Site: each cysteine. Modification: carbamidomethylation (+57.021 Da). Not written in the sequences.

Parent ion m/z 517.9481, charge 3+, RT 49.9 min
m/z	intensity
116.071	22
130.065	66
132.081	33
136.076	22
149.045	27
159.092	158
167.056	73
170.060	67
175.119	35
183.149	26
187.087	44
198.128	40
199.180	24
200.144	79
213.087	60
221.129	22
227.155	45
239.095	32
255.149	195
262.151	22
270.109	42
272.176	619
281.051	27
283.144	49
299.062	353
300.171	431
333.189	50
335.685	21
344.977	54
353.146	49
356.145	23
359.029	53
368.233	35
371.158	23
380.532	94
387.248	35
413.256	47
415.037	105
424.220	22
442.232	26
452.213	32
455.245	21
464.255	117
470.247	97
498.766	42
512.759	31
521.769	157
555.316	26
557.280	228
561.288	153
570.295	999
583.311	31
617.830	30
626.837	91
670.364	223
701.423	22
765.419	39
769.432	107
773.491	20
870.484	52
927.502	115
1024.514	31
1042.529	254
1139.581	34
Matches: {"WLLPN[+0.9840]GTVLSHASR": "99%"}
Mods: deamidation on N5 | Elemental formula: C70H110N20O20 | Mass error: +1.3 ppm | Organism: Homo sapiens | Observed mass: 1550.822 Da
Fragment matches: {"175.12": "y1+", "262.15": "y2+", "333.19": "y3+", "470.25": "y4+", "557.28": "y5+", "670.36": "y6+", "335.69": "y6++", "769.43": "y7+", "870.48": "y8+", "927.50": "y9+", "464.26": "y9++", "1042.53": "y10+", "521.77": "y10++", "1139.58": "y11+", "570.30": "y11++", "380.53": "y11+++", "626.84": "y12++", "300.17": "b2+", "413.26": "b3+", "455.25": "y9-H2O++", "1024.51": "y10-H2O+", "512.76": "y10-H2O++", "561.29": "y11-H2O++", "617.83": "y12-H2O++", "272.18": "a2+", "213.09": "PN[+0.9840] internal", "270.11": "PN[+0.9840]G internal", "371.16": "PN[+0.9840]GT internal", "583.31": "PN[+0.9840]GTVL internal", "159.09": "imm(W)"}

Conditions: Organism(s): Homo sapiens. Peptides were produced with trypsin as the protease. Which fragmentation method? HCD.